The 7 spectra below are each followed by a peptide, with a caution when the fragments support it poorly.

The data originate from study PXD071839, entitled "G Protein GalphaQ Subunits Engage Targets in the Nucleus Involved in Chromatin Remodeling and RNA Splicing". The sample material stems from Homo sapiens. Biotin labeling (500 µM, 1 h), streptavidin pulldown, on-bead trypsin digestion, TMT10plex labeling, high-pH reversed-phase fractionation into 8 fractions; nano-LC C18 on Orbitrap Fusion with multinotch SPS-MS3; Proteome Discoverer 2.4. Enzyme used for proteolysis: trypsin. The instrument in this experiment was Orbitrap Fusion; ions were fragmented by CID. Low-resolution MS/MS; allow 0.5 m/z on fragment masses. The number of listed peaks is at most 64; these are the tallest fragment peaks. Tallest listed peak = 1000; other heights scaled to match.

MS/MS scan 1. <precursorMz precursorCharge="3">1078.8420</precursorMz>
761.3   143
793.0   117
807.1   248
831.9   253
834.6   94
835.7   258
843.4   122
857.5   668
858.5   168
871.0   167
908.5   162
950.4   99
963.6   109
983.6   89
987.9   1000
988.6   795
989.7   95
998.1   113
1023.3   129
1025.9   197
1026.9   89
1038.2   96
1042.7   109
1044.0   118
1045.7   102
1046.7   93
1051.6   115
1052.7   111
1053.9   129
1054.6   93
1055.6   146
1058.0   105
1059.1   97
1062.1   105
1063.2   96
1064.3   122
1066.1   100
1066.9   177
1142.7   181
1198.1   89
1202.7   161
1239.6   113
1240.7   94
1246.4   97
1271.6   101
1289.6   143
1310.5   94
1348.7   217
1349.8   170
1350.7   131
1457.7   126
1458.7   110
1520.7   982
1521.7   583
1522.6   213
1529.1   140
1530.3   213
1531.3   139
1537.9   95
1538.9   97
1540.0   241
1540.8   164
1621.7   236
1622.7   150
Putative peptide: [+304.2071]-QTC[+57.0215]TLFFSWHTPLAC[+57.0215]EQATEC[+57.0215]SVR selected as M+1 - good, 90%
Theoretical neutral mass: 3232.5065 Da
Matched intensity: 39%
Residues whose order the peaks leave open: Q1-L5, W9-H10, P12-L13, C15-E16, Q17-V23
Annotation: 761.3: y13++; 807.1: b10++; 857.5: b11++; 908.5: b5; 950.4: y8; 998.1: b14++; 1055.6: b6; 1142.7: b16++; 1202.7: b7; 1239.6: y10; 1240.7: y10 13C; 1271.6: b8-H2O; 1289.6: b8; 1310.5: y11; 1457.7: b9-H2O; 1520.7: y13; 1521.7: y13 13C; 1530.3: b23++; 1621.7: y14; 1622.7: y14 13C

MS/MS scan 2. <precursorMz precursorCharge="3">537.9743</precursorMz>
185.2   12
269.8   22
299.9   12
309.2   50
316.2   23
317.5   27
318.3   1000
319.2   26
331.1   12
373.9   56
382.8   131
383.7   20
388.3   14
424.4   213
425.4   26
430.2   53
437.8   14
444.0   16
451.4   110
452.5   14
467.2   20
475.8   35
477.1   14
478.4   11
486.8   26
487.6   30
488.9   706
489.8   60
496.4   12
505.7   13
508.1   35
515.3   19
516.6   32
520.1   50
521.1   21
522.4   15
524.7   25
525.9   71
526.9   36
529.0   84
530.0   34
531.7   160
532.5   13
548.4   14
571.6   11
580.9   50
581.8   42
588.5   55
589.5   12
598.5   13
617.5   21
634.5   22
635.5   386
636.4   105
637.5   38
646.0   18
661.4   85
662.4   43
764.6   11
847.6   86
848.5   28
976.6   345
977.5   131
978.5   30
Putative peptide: [+304.2071]-VDAAWEPSK[+304.2071] selected as M+1 - firm, 99%
Theoretical neutral mass: 1609.8961 Da
Matched intensity: 75%
Residues whose order the peaks leave open: V1-A4
Annotation: 269.8: y2++; 318.3: y3++; 382.8: y4++; 424.4: b5++; 451.4: y1; 452.5: y1 13C; 475.8: y5++; 488.9: b6++; 531.7: parent-H2O+++; 580.9: b8++; 617.5: y3-H2O; 635.5: y3; 636.4: y3 13C; 661.4: b4; 662.4: b4 13C; 847.6: b5; 848.5: b5 13C; 976.6: b6; 977.5: b6 13C

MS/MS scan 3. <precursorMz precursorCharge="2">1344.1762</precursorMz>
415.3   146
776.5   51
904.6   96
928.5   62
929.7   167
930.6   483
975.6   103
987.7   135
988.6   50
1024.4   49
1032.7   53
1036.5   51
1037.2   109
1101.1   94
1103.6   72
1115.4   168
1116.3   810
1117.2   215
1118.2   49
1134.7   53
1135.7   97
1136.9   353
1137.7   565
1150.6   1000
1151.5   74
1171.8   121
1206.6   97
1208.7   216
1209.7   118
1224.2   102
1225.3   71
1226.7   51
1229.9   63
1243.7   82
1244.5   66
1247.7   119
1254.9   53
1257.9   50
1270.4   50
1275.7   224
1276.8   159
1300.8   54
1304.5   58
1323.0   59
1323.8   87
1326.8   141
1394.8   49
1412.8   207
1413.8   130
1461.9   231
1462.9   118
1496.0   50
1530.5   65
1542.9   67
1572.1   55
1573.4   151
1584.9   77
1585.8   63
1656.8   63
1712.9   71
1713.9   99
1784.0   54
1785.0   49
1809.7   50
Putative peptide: [+304.2071]-AEASIQAGAGDGEW[+15.9949]EESEVK[+304.2071] - tentative, 40%; alternatively none of these - tentative, 60%
Annotation: 776.5: b5; 904.6: b6; 975.6: b7; 1024.4: y6; 1032.7: b8; 1103.6: b9; 1208.7: y7-H2O; 1226.7: y7; 1247.7: a11; 1275.7: b11; 1276.8: b11 13C; 1394.8: y9-H2O; 1412.8: y9; 1413.8: y9 13C; 1461.9: b13; 1462.9: b13 13C; 1584.9: y11; 1585.8: y11 13C; 1712.9: y13; 1784.0: y14; 1785.0: y14 13C

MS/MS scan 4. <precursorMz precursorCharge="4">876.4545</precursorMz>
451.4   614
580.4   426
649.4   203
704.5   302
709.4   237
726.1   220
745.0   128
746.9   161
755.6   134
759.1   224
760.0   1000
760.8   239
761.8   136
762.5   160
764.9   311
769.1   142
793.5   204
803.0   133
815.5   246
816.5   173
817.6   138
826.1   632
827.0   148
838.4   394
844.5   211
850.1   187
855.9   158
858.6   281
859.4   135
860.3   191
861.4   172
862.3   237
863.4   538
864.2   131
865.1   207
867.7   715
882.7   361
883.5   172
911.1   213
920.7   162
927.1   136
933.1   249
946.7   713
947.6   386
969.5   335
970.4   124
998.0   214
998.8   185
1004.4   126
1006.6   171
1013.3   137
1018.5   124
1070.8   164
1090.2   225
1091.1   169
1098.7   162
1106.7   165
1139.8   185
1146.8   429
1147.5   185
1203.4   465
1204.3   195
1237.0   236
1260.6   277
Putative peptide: [+304.2071]-IRQEDENFNSLLQN[+0.9840]GDILNSSTEEK[+304.2071] - fair, 75%; alternatively [+304.2071]-IRQEDENFNSLLQ[+0.9840]NGDILNSSTEEK[+304.2071] - speculative, 5%; alternatively [+304.2071]-IR[+0.9840]QEDENFNSLLQNGDILNSSTEEK[+304.2071] - speculative, 5%
The doubt is over which residue is modified.
Annotation for the leading candidate: 451.4: y1; 580.4: y2; 709.4: y3; 726.1: b9++; 793.5: y4-NH3; 826.1: b11++; 882.7: b12++; 927.1: y14++; 946.7: b13++ or b5; 1004.4: b14++; 1090.2: b16++; 1098.7: y7; 1146.8: b17++; 1203.4: b18++

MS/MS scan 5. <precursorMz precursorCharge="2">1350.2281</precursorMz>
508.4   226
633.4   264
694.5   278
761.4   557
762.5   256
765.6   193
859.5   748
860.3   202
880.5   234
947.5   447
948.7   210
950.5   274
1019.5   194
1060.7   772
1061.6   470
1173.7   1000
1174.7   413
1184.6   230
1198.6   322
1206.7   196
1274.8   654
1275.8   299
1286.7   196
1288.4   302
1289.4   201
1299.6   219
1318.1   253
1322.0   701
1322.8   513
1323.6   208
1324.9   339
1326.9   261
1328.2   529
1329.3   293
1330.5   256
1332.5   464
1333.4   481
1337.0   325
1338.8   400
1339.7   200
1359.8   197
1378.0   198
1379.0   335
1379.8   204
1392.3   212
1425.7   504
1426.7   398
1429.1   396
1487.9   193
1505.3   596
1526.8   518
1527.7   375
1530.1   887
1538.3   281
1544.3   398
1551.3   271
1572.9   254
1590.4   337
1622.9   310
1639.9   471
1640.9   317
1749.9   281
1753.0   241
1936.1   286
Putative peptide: no reliable match

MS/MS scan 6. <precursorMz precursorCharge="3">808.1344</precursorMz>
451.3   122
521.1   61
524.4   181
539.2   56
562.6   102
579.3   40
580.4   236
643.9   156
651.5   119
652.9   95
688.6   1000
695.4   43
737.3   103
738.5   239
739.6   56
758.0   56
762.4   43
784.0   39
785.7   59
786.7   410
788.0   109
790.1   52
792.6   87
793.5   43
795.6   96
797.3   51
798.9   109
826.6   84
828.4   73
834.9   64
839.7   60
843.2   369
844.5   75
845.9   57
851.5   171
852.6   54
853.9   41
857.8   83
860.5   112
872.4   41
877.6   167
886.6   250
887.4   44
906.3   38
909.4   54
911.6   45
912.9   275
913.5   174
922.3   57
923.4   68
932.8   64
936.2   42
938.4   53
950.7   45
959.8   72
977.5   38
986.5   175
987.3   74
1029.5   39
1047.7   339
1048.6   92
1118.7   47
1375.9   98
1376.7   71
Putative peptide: [+304.2071]-IH[+57.0215]FPLATYAPVISAEK[+304.2071] - fair, 65%; alternatively none of these - speculative, 35%
Annotation: 451.3: y1; 524.4: y7++; 580.4: y2; 643.9: b8-H2O++; 651.5: y3; 652.9: b8++; 688.6: b9++; 737.3: b10++; 738.5: y4; 739.6: y4 13C; 784.0: y12++; 786.7: b11++; 843.2: b12++; 851.5: y5; 852.6: y5 13C; 877.6: b13-H2O++; 886.6: b13++; 906.3: y14++; 922.3: b14++; 950.7: y6; 986.5: b15++; 1047.7: y7; 1048.6: y7 13C; 1118.7: y8; 1375.9: b9

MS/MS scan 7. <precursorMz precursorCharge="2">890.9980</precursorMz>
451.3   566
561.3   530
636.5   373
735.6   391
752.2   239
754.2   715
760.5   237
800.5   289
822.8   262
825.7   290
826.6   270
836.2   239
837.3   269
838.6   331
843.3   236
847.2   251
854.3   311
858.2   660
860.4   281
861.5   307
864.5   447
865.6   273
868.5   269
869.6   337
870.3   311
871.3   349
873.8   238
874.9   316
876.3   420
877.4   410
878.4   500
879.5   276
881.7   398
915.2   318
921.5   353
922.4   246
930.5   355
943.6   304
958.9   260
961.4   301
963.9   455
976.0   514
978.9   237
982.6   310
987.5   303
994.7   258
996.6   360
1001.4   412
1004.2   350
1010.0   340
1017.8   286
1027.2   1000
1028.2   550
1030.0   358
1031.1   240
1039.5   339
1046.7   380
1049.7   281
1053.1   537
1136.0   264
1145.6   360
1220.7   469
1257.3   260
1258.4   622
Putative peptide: [+304.2071]-AFIVWLAN[+0.9840]GDTLR - tentative, 55%; alternatively none of these - tentative, 45%
Annotation: 561.3: y5; 636.5: b3; 735.6: b4; 843.3: y8-NH3; 860.4: y8; 881.7: parent-H2O++; 921.5: b5; 922.4: b5 13C; 1046.7: y9; 1145.6: y10; 1220.7: b8; 1258.4: y11